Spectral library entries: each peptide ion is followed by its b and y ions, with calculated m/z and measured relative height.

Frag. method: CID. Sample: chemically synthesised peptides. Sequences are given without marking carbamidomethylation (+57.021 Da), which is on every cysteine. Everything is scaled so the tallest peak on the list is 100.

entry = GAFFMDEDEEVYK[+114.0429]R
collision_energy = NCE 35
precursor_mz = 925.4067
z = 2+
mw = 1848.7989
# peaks
276.134 / 5.0 b3
417.257 / 25.0 y2
423.203 / 9.0 b4
554.243 / 9.0 b5
580.320 / 100.0 y3
648.789 / 5.0 y9(2+)
669.270 / 8.0 b6
679.389 / 51.0 y4
714.309 / 10.0 y10(2+)
787.843 / 50.0 y11(2+)
798.313 / 7.0 b7
808.431 / 42.0 y5
861.377 / 43.0 y12(2+)
896.896 / 7.0 y13(2+)
913.340 / 6.0 b8
937.474 / 36.0 y6
1042.382 / 7.0 b9
1052.501 / 51.0 y7
1171.425 / 12.0 b10
1181.543 / 43.0 y8
1270.493 / 20.0 b11
1296.570 / 86.0 y9
1427.611 / 46.0 y10
1433.557 / 7.0 b12
1574.679 / 8.0 y11
1675.694 / 12.0 b13
//

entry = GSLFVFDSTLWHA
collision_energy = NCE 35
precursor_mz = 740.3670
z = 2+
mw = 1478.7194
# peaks
227.114 / 5.0 y2
258.145 / 3.0 b3
405.213 / 9.0 b4
413.193 / 17.0 y3
504.282 / 25.0 b5
526.277 / 25.0 y4
538.264 / 2.0 y9(2+)
611.798 / 7.0 y10(2+)
627.325 / 15.0 y5
651.350 / 35.0 b6
668.340 / 8.0 y11(2+)
695.843 / 64.0 b12(2+)
711.856 / 2.0 y12(2+)
714.357 / 25.0 y6
766.377 / 10.0 b7
829.384 / 34.0 y7
853.409 / 8.0 b8
954.457 / 12.0 b9
976.452 / 100.0 y8
1067.541 / 9.0 b10
1075.521 / 34.0 y9
1222.589 / 11.0 y10
1253.620 / 10.0 b11
//

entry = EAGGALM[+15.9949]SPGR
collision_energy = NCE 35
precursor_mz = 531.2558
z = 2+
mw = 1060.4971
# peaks
175.119 / 2.0 y1
201.087 / 3.0 b2
232.140 / 2.0 y2
315.130 / 2.0 b4
329.193 / 40.0 y3
338.676 / 6.0 y6(2+)
374.195 / 4.0 y7(2+)
386.167 / 8.0 b5
402.705 / 5.0 y8(2+)
416.225 / 100.0 y4
431.216 / 42.0 y9(2+)
466.735 / 4.0 y10(2+)
499.251 / 16.0 b6
563.261 / 89.0 y5
646.286 / 10.0 b7
676.345 / 73.0 y6
733.319 / 4.0 b8
747.382 / 11.0 y7
804.403 / 5.0 y8
861.425 / 15.0 y9
//

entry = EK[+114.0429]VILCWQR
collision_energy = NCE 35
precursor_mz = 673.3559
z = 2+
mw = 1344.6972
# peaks
303.178 / 10.0 y2
372.188 / 13.0 b2
471.256 / 21.0 b3
489.257 / 37.0 y3
584.340 / 9.0 b4
608.835 / 4.0 y8(2+)
649.287 / 80.0 y4
697.424 / 8.0 b5
762.372 / 100.0 y5
857.455 / 5.0 b6
875.456 / 75.0 y6
974.524 / 55.0 y7
1043.534 / 3.0 b7
1171.593 / 5.0 b8
//

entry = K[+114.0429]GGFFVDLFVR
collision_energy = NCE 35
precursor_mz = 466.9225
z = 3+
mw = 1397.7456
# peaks
175.119 / 6.0 y1
179.098 / 4.0 b3(2+)
211.132 / 1.0 y3(2+)
267.674 / 10.0 y4(2+)
274.187 / 27.0 y2
325.187 / 18.0 y5(2+)
326.166 / 7.0 b5(2+)
357.188 / 6.0 b3
374.721 / 11.0 y6(2+)
375.700 / 64.0 b6(2+)
421.256 / 100.0 y3
433.214 / 52.0 b7(2+)
448.255 / 19.0 y7(2+)
489.756 / 95.0 b8(2+)
504.257 / 3.0 b4
521.790 / 2.0 y8(2+)
534.340 / 23.0 y4
563.290 / 22.0 b9(2+)
578.811 / 2.0 y10(2+)
612.824 / 11.0 b10(2+)
649.367 / 69.0 y5
651.325 / 45.0 b5
748.435 / 2.0 y6
750.393 / 18.0 b6
865.420 / 11.0 b7
//

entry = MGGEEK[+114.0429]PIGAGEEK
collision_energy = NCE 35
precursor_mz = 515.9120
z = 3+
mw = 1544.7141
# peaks
189.069 / 4.0 b2
246.091 / 2.0 b3
276.155 / 6.0 y2
295.643 / 2.0 y6(2+)
373.661 / 17.0 b6(2+)
375.133 / 8.0 b4
400.711 / 91.0 y8(2+)
422.187 / 10.0 b7(2+)
462.219 / 17.0 y4
478.729 / 48.0 b8(2+)
504.176 / 21.0 b5
507.240 / 9.0 b9(2+)
521.780 / 3.0 y9(2+)
533.257 / 12.0 y5
542.758 / 5.0 b10(2+)
586.301 / 7.0 y10(2+)
590.278 / 100.0 y6
635.790 / 7.0 b12(2+)
650.823 / 5.0 y11(2+)
679.333 / 28.0 y12(2+)
700.312 / 3.0 b13(2+)
703.362 / 13.0 y7
707.844 / 73.0 y13(2+)
746.314 / 33.0 b6
800.415 / 34.0 y8
956.451 / 2.0 b8
//

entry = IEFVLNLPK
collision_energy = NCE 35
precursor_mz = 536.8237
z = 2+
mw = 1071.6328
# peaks
243.134 / 36.0 b2
244.166 / 14.0 y2
357.250 / 4.0 y3
390.202 / 10.0 b3
415.760 / 7.0 y7(2+)
471.293 / 13.0 y4
480.282 / 1.0 y8(2+)
489.271 / 9.0 b4
584.377 / 19.0 y5
602.355 / 6.0 b5
683.445 / 17.0 y6
716.398 / 3.0 b6
829.482 / 9.0 b7
830.513 / 100.0 y7
926.535 / 1.0 b8
959.556 / 5.0 y8
//

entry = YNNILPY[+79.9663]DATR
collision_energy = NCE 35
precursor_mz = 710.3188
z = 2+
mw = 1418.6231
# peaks
278.114 / 9.0 b2
392.156 / 13.0 b3
458.202 / 1.0 y7(2+)
505.241 / 37.0 b4
571.766 / 2.0 y9(2+)
618.325 / 38.0 b5
802.313 / 94.0 y6
915.397 / 100.0 y7
1028.481 / 4.0 y8
1142.524 / 4.0 y9
//